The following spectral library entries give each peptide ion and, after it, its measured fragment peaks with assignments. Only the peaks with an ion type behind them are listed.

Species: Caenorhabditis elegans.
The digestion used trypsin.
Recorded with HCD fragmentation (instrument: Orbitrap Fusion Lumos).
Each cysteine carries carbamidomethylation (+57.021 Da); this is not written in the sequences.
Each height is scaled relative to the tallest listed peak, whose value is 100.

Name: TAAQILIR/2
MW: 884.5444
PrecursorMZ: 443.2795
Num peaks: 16
145.098 47 a2
173.093 41 b2
175.120 27 y1
200.104 13 internal-AQ
244.131 7 b3
271.178 6 y2-NH3
288.205 17 y2
313.189 6 internal-AQI
384.265 4 y3-NH3
401.290 26 y3
514.375 47 y4
625.409 14 y5-NH3
642.433 42 y5
696.445 5 y6-NH3
713.471 100 y6
784.508 14 y7
Certainty: 99%